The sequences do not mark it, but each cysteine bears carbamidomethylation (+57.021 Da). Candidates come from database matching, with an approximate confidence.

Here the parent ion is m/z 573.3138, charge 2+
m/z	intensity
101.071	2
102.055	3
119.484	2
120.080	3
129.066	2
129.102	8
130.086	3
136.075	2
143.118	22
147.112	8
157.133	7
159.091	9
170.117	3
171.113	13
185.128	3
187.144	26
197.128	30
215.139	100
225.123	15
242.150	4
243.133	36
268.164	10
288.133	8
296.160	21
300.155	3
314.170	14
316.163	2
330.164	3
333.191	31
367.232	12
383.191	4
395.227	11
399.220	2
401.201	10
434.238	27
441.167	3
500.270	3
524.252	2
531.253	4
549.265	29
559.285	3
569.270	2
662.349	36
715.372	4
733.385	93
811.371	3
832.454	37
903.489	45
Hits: {"ELAVALDTWK": 0.99}
Molecular formula: C53H84N12O16; Calculated mass: 1144.6128 Da; Backbone bonds with an ion: 8 of 9; Measured neutral mass: 1144.613 Da; Order taken from the database: E1-L2
Annotated peaks:
101.071	2	?
102.055	3	a1
119.484	2	?
120.080	3	?
129.066	2	?
129.102	8	y1-H2O
130.086	3	y1-NH3
136.075	2	?
143.118	22	int. AV-CO
147.112	8	y1
157.133	7	int. LA-CO
159.091	9	imm(W)
170.117	3	?
171.113	13	int. AV
185.128	3	int. LA
187.144	26	?
197.128	30	?
215.139	100	a2
225.123	15	b2-H2O
242.150	4	int. AVA
243.133	36	b2
268.164	10	?
288.133	8	int. TW
296.160	21	b3-H2O
300.155	3	int. ALD
314.170	14	b3
316.163	2	y2-NH3
330.164	3	int. LDT
333.191	31	y2
367.232	12	?
383.191	4	?
395.227	11	b4-H2O
399.220	2	int. VALD
401.201	10	int. ALDT
434.238	27	y3
441.167	3	?
500.270	3	?
524.252	2	?
531.253	4	y4-H2O
549.265	29	y4
559.285	3	?
569.270	2	?
662.349	36	y5
715.372	4	y6-H2O
733.385	93	y6
811.371	3	?
832.454	37	y7
903.489	45	y8

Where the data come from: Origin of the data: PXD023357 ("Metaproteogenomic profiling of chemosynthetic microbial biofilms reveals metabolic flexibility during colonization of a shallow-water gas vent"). Digestion: trypsin.